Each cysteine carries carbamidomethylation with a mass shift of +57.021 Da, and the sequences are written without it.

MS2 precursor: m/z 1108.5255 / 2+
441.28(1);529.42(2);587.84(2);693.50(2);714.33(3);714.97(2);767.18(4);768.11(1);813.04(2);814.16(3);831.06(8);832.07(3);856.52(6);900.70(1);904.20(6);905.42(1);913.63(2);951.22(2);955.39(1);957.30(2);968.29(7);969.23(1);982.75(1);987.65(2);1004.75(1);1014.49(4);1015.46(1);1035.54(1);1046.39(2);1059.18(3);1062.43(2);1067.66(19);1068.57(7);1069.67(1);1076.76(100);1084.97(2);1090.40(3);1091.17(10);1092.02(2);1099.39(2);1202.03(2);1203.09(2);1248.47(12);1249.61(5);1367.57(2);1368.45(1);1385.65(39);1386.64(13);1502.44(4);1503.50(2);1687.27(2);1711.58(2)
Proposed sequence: GSVM[Oxidation]NPNDHPHGGGEGKSPIGR
Reliability: probable, 90%
Mods: oxidation on M4 | Chemical formula: C90H142N32O32S | Mass error: +7.9 ppm | Matched intensity: 39% | Source protein: Large ribosomal subunit protein uL2 (rplB, A0A2T5IPC1) | Location: 222-243 | Species: Trichococcus patagoniensis | Stretches of unproven order: G1-M4, P6-D8, P10-H11, G13-E15, G16-R22
Labelled peaks: [(1385.65, "y14"), (1386.64, "y14 13C"), (1248.47, "y13"), (831.06, "b8"), (968.29, "b9"), (856.52, "y17^2"), (1249.61, "y13 13C"), (1502.44, "b15"), (1014.49, "y11"), (714.33, "y7"), (814.16, "b8-NH3"), (832.07, "b8 13C"), (1367.57, "y14-H2O"), (813.04, "b8-H2O"), (1099.39, "parent-H2O^2"), (913.63, "y18^2"), (957.30, "y10"), (1503.50, "b15 13C"), (969.23, "b9 13C"), (1015.46, "y11 13C"), (1368.45, "y14-H2O 13C")]

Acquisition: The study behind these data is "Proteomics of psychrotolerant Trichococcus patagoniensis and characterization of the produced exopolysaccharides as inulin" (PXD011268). Origin (species): Trichococcus patagoniensis. Digestion protease: trypsin. Acquired on LTQ Orbitrap with CID. Expect fragment mass errors of up to 0.5 m/z.